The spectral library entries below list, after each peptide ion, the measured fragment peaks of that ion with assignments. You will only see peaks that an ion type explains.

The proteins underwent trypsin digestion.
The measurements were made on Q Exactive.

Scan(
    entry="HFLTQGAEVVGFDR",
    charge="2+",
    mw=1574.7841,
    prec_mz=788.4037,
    m_z=np.array([101.071, 110.072, 120.081, 175.119, 230.114, 233.165, 257.140, 261.161, 273.119, 285.135, 290.148, 362.205, 380.209, 398.219, 481.257, 494.235, 499.269, 593.305, 609.319, 627.323, 692.375, 779.395, 821.416, 884.428, 892.457, 949.475, 983.499, 1060.513, 1077.534, 1178.583, 1273.657, 1274.639, 1291.668, 1438.737]),
    ab=np.array([0.03, 0.86, 0.12, 0.34, 0.04, 0.06, 0.76, 0.05, 0.03, 1.00, 0.03, 0.03, 0.53, 0.15, 0.08, 0.11, 0.05, 0.07, 0.03, 0.05, 0.09, 0.12, 0.06, 0.03, 0.06, 0.29, 0.03, 0.07, 0.16, 0.39, 0.03, 0.04, 0.59, 0.21]),
    ion=["imm. Q", "imm. H", "imm. F", "y(1)", "internal TQ", "internal FL-28", "a(2)", "internal FL", "y(2)-17", "b(2)", "y(2)", "internal FLT", "b(3)-18", "b(3)", "b(4)-18", "y(4)", "b(4)", "y(5)", "b(5)-18", "b(5)", "y(6)", "p-18^2+", "y(7)", "b(8)", "y(8)", "y(9)", "b(9)", "y(10)-17", "y(10)", "y(11)", "y(12)-18", "y(12)-17", "y(12)", "y(13)"]
)
Certainty: 99%

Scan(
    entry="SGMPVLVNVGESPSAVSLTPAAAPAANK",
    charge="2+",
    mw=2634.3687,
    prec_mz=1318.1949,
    m_z=np.array([129.103, 169.098, 169.134, 197.129, 214.119, 240.135, 261.156, 276.101, 310.213, 311.171, 327.202, 332.193, 354.179, 373.155, 409.281, 444.230, 472.224, 483.258, 500.283, 567.300, 571.322, 585.308, 622.395, 642.358, 684.375, 781.392, 798.423, 810.448, 880.468, 897.484, 911.496, 1024.579, 1111.613, 1170.593, 1210.678, 1465.802, 1552.836, 1738.902, 1952.028]),
    ab=np.array([0.07, 0.06, 0.17, 0.22, 0.09, 0.09, 0.11, 0.06, 0.36, 0.07, 0.08, 0.09, 0.07, 0.10, 0.19, 0.07, 0.24, 0.09, 1.00, 0.09, 0.37, 0.32, 0.17, 0.17, 0.23, 0.12, 0.10, 0.99, 0.08, 0.23, 0.34, 0.09, 0.32, 0.05, 0.10, 0.39, 0.20, 0.31, 0.16]),
    ion=["y(1)-18", "internal PA", "internal PV-28", "internal PV", "internal VN", "internal PAA", "y(2)", "b(3)", "internal PVL", "internal PAAA", "internal LVN", "y(3)", "internal PAAN", "b(4)", "internal PVLV", "a(5)", "b(5)", "y(5)-17", "y(5)", "b(6)-18", "y(6)", "b(6)", "internal PVLVNV", "y(7)", "b(7)", "b(8)-17", "b(8)", "y(9)", "b(9)-17", "b(9)", "y(10)", "y(11)", "y(12)", "b(12)", "y(13)", "y(16)", "y(17)", "y(19)", "y(21)"]
)
Certainty: 99%

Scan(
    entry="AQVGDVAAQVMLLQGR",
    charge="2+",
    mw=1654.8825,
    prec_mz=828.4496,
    m_z=np.array([101.071, 171.113, 172.109, 175.119, 183.076, 200.103, 227.175, 228.135, 232.141, 242.150, 272.124, 299.171, 360.199, 370.208, 371.194, 453.208, 471.219, 473.282, 553.263, 570.287, 586.367, 641.325, 717.409, 816.479, 927.509, 944.537, 998.536, 1015.572, 1086.609, 1185.679, 1300.698, 1357.727, 1456.797]),
    ab=np.array([0.10, 0.06, 0.05, 0.10, 0.29, 1.00, 0.09, 0.05, 0.14, 0.04, 0.21, 0.15, 0.18, 0.05, 0.05, 0.06, 0.10, 0.16, 0.08, 0.06, 0.13, 0.07, 0.29, 0.24, 0.06, 0.29, 0.04, 0.49, 0.74, 0.22, 0.11, 0.47, 0.26]),
    ion=["imm. Q", "internal VA", "a(2)", "y(1)", "b(2)-17", "b(2)", "internal LL", "internal QV", "y(2)", "internal LQ", "internal VGD", "b(3)", "y(3)", "internal VAAQ", "internal VGDV", "b(5)-18", "b(5)", "y(4)", "b(6)-17", "b(6)", "y(5)", "b(7)", "y(6)", "y(7)", "y(8)-17", "y(8)", "y(9)-17", "y(9)", "y(10)", "y(11)", "y(12)", "y(13)", "y(14)"]
)
Certainty: 99%

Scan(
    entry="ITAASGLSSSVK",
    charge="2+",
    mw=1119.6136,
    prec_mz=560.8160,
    m_z=np.array([129.103, 130.087, 147.113, 187.144, 197.129, 215.139, 240.134, 244.131, 258.145, 268.167, 420.248, 507.280, 677.382, 764.417, 835.453, 906.491, 1007.541]),
    ab=np.array([0.66, 0.28, 0.55, 0.81, 0.63, 0.52, 0.22, 0.16, 0.28, 0.42, 0.17, 0.28, 0.28, 0.64, 0.48, 1.00, 0.48]),
    ion=["y(1)-18", "y(1)-17", "y(1)", "a(2)", "b(2)-18", "b(2)", "internal SGL-18", "internal TAA", "internal SGL", "b(3)-18", "y(4)", "y(5)", "y(7)", "y(8)", "y(9)", "y(10)", "y(11)"]
)
Certainty: 99%

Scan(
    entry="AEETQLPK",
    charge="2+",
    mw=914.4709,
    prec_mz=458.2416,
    m_z=np.array([101.071, 102.055, 129.102, 130.087, 147.113, 173.092, 201.087, 226.154, 244.166, 341.145, 357.251, 359.156, 468.282, 472.242, 586.360, 697.392, 715.400, 844.442]),
    ab=np.array([0.18, 0.46, 0.26, 0.12, 0.22, 0.97, 0.43, 0.13, 1.00, 0.26, 0.20, 0.23, 0.06, 0.07, 0.22, 0.11, 0.36, 0.06]),
    ion=["imm. Q", "imm. E", "y(1)-18", "y(1)-17", "y(1)", "a(2)", "b(2)", "y(2)-18", "y(2)", "internal ETQ-18", "y(3)", "internal ETQ", "y(4)-17", "internal ETQL", "y(5)", "y(6)-18", "y(6)", "y(7)"]
)
Certainty: 99%